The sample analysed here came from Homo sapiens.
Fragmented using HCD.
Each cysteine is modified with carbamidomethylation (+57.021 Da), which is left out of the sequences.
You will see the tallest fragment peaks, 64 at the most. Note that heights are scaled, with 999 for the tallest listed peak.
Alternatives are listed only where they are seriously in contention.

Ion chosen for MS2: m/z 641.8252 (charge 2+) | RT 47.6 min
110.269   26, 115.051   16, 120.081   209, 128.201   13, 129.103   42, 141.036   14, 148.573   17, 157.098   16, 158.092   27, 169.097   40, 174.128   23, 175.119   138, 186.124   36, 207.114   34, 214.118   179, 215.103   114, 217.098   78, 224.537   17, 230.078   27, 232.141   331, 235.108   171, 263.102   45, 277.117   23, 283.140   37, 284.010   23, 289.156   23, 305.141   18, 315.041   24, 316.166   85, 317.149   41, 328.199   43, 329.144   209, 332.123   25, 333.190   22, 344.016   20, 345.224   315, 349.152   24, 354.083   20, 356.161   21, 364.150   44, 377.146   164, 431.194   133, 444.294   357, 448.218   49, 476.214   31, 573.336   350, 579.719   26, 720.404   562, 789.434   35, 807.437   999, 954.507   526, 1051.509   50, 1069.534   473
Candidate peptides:
1. GGVDFSFEVIGR (prob. 99%)
Molecular formula: C58H87N15O18; Theoretical neutral mass: 1281.6354 Da; Precursor error: +0.4 ppm; Share of listed intensity explained: 86%; Backbone bonds with an ion: 10 of 11; Neutral mass: 1281.636 Da; Residues the ladder does not order: none
Identified fragments: 807.437 = y7, 720.404 = y6, 954.507 = y8, 1069.534 = y9, 444.294 = y4, 573.336 = y5, 232.141 = y2, 345.224 = y3, 120.081 = immonium F, 329.144 = b4, 214.118 = b3, 235.108 = int. FS, 175.119 = y1, 215.103 = int. VD, 217.098 = int. FS-H2O, 1051.509 = b10, 448.218 = a5, 263.102 = int. DF, 364.150 = int. SFE, 328.199 = y3-NH3, 129.103 = int. GV-CO, 186.124 = a3, 207.114 = int. FS-CO, 476.214 = b5, 158.092 = y1-NH3, 277.117 = int. FE, 115.051 = b2, 157.098 = int. GV